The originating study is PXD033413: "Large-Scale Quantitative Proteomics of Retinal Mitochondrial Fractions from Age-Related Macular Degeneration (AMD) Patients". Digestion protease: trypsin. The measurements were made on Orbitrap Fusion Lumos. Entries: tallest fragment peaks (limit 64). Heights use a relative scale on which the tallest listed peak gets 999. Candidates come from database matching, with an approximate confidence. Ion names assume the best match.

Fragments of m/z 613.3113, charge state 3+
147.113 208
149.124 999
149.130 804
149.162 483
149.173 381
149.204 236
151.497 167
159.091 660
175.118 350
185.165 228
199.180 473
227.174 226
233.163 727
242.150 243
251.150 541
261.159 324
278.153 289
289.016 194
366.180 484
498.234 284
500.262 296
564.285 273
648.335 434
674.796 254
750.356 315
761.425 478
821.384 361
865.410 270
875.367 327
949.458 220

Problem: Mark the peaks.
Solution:
ion	m/z
y1	147.113
y2	278.153
y5	648.335
y6	761.425
b3	366.180
b5	564.285
b6	750.356
b7	821.384
b8	949.458
y8-H2O^2	500.262
imm W	159.091

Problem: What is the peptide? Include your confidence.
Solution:
* VHEPTWAQQLLQEMK | 99%

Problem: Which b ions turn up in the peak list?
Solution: b3, b5, b6, b7 and b8.

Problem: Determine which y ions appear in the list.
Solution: y1, y2, y5 and y6.

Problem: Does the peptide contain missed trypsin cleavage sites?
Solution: Zero missed sites.

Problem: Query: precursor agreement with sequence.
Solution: The theoretical value, m/z 613.3137, yields a relative error of -3.9 ppm.